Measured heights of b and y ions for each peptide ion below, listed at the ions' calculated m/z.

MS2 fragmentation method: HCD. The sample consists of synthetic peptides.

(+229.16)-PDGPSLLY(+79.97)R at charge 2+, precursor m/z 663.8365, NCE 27
	175.119	16 (y1)
	418.149	3 (y2)
	442.250	100 (b2)
	499.271	9 (b3)
	531.233	3 (y3)
	644.317	2 (y4)
	683.356	4 (b5)
	731.349	2 (y5)
	796.440	8 (b6)
	828.402	5 (y6)
	885.423	54 (y7)
	909.524	8 (b7)
	1152.554	6 (b8)

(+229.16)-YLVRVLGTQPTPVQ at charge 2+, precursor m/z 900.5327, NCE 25
	147.076	21 (y1)
	246.145	4 (y2)
	343.198	100 (y3)
	393.234	10 (b1)
	444.245	3 (y4)
	506.318	5 (b2)
	541.298	44 (y5)
	566.358	1 (b8(2+))
	605.386	5 (b3)
	630.387	12 (b9(2+))
	669.357	7 (y6)
	678.914	7 (b10(2+))
	729.438	57 (b11(2+))
	761.487	3 (b4)
	770.404	2 (y7)
	777.964	4 (b12(2+))
	827.498	90 (b13(2+))
	860.556	3 (b5)
	940.510	2 (y9)
	973.640	11 (b6)
	1030.661	3 (b7)
	1131.709	6 (b8)
	1195.679	2 (y11)
	1259.767	17 (b9)
	1294.748	2 (y12)
	1407.832	3 (y13)
	1457.868	14 (b11)

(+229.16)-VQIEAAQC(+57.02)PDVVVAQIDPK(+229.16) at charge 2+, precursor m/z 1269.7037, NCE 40
	329.239	14 (b1)
	376.276	12 (y1)
	457.297	27 (b2)
	473.328	100 (y2)
	570.381	11 (b3)
	588.355	4 (y3)
	699.424	25 (b4)
	701.440	2 (y4)
	770.461	20 (b5)
	829.498	1 (y5)
	841.498	15 (b6)
	900.535	2 (y6)
	969.557	13 (b7)
	999.604	1 (y7)
	1129.587	9 (b8)
	1341.667	6 (b10)
	1440.735	2 (b11)
	1539.804	2 (b12)

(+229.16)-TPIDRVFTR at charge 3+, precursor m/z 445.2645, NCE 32
	175.119	52 (y1)
	276.167	9 (y2)
	331.218	56 (b1)
	339.706	100 (y5(2+))
	397.219	3 (y6(2+))
	406.745	23 (b5(2+))
	423.235	48 (y3)
	456.279	6 (b6(2+))
	502.288	54 (y8(2+))
	522.303	50 (y4)
	529.813	27 (b7(2+))
	541.355	28 (b3)
	580.337	25 (b8(2+))
	656.382	60 (b4)
	1003.568	5 (y8)

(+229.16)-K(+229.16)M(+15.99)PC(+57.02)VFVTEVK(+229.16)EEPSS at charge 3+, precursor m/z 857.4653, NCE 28
	290.135	100 (y3)
	294.218	7 (b1(2+))
	367.735	20 (b2(2+))
	496.277	17 (b4(2+))
	545.811	53 (b5(2+))
	619.346	67 (b6(2+))
	668.880	83 (b7(2+))
	719.404	40 (b8(2+))
	734.464	7 (b2)
	783.925	40 (b9(2+))
	833.459	33 (b10(2+))
	905.478	33 (y6)
	1004.546	33 (y7)
	1076.609	13 (b12(2+))
	1133.589	30 (y8)
	1141.131	73 (b13(2+))
	1234.636	57 (y9)
	1333.705	17 (y10)
	1336.752	10 (b7)
	1480.773	13 (y11)

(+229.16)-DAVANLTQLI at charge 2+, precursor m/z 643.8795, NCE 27
	132.102	8 (y1)
	245.186	49 (y2)
	373.245	12 (y3)
	416.234	4 (b2)
	474.292	4 (y4)
	515.303	29 (b3)
	586.340	27 (b4)
	700.383	100 (b5)
	813.467	63 (b6)
	914.514	45 (b7)
	1042.573	49 (b8)
	1155.657	2 (b9)

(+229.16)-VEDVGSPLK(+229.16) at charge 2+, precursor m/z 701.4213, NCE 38
	329.239	42 (b1)
	376.276	96 (y1)
	458.281	23 (b2)
	489.360	6 (y2)
	573.308	100 (b3)
	586.413	67 (y3)
	672.377	27 (b4)
	729.398	16 (b5)
	730.466	22 (y5)
	816.430	23 (b6)
	829.534	21 (y6)
	944.561	7 (y7)
	1073.604	6 (y8)

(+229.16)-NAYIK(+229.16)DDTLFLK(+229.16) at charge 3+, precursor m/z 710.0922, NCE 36
	344.213	16 (b1)
	376.276	53 (y1)
	415.250	11 (b2)
	489.360	26 (y2)
	578.314	11 (b3)
	582.345	37 (b6(2+))
	636.428	21 (y3)
	639.858	100 (b7(2+))
	690.382	26 (b8(2+))
	691.398	11 (b4)
	719.440	11 (y8(2+))
	746.924	26 (b9(2+))
	749.512	11 (y4)
	820.458	26 (b10(2+))
	850.560	32 (y5)
	857.513	16 (y10(2+))
	877.000	16 (b11(2+))
	893.032	16 (y11(2+))
	965.587	16 (y6)

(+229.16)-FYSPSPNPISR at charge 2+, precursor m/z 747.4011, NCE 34
	175.119	46 (y1)
	262.151	14 (y2)
	377.239	100 (b1)
	434.238	2 (y8(2+))
	472.288	23 (y4)
	540.302	65 (b2)
	586.331	3 (y5)
	627.334	73 (b3)
	683.383	20 (y6)
	724.387	4 (b4)
	770.416	8 (y7)
	811.419	52 (b5)
	867.468	78 (y8)
	954.500	48 (y9)
	1022.514	53 (b7)
	1117.564	58 (y10)
	1232.651	5 (b9)
	1319.683	13 (b10)

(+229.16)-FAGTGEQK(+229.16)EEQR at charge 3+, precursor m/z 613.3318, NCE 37
	175.119	84 (y1)
	303.178	100 (y2)
	377.239	36 (b1)
	432.220	24 (y3)
	448.276	22 (b2)
	459.764	4 (y5(2+))
	505.297	16 (b3)
	523.793	27 (y6(2+))
	561.263	7 (y4)
	606.345	16 (b4)
	616.825	7 (y8(2+))
	639.366	29 (b8(2+))
	663.366	20 (b5)
	667.349	5 (y9(2+))
	695.860	24 (y10(2+))
	703.888	38 (b9(2+))
	731.378	47 (y11(2+))
	768.409	64 (b10(2+))
	792.409	27 (b6)
	832.438	38 (b11(2+))
	918.521	5 (y5)
	920.468	7 (b7)
	1046.579	4 (y6)
	1390.712	4 (y10)
	1461.750	4 (y11)

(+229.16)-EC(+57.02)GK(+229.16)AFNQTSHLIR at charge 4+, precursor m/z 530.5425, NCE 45
	175.119	75 (y1)
	269.677	15 (y4(2+))
	288.203	28 (y2)
	313.193	2 (y5(2+))
	359.213	23 (b1)
	401.287	54 (y3)
	467.265	100 (b4(2+))
	484.767	1 (y8(2+))
	502.784	78 (b5(2+))
	519.243	11 (b2)
	538.346	34 (y4)
	611.322	7 (b12(3+))
	625.378	38 (y5)
	633.339	25 (b7(2+))
	697.369	6 (b8(2+))
	726.426	22 (y6)
	854.484	6 (y7)
	933.523	3 (b4)
	968.527	9 (y8)

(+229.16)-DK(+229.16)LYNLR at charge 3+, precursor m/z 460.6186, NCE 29
	175.119	41 (y1)
	288.203	4 (y2)
	345.197	15 (b1)
	351.731	13 (b2(2+))
	402.246	3 (y3)
	408.273	31 (b3(2+))
	489.805	32 (b4(2+))
	518.329	29 (y6(2+))
	546.826	100 (b5(2+))
	565.309	6 (y4)
	603.368	50 (b6(2+))
	678.393	5 (y5)

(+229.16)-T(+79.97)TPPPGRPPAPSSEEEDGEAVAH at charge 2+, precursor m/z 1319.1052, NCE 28
	156.077	11 (y1)
	227.114	14 (y2)
	397.219	12 (y4)
	411.184	35 (b1)
	512.232	45 (b2)
	583.283	99 (y6)
	827.353	8 (y8)
	1016.513	21 (b7)
	1027.967	26 (b17(2+))
	1063.493	28 (y21(2+))
	1114.017	23 (y22(2+))
	1120.999	12 (b19(2+))
	1156.518	16 (b20(2+))
	1206.052	63 (b21(2+))
	1241.570	100 (b22(2+))
	1281.655	7 (b10)
	1356.555	11 (y13)
	1621.698	13 (y16)

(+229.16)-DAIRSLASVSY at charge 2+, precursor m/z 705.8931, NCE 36
	182.081	54 (y1)
	269.113	71 (y2)
	345.197	40 (b1)
	386.729	14 (b5(2+))
	416.234	18 (b2)
	443.271	13 (b6(2+))
	478.790	23 (b7(2+))
	522.306	100 (b8(2+))
	529.318	25 (b3)
	571.840	49 (b9(2+))
	615.356	68 (b10(2+))
	685.419	7 (b4)
	772.451	4 (b5)
	882.468	7 (y8)
	885.536	11 (b6)
	956.573	14 (b7)
	995.552	7 (y9)
	1043.605	40 (b8)
	1066.589	69 (y10)
	1142.673	13 (b9)
	1229.705	4 (b10)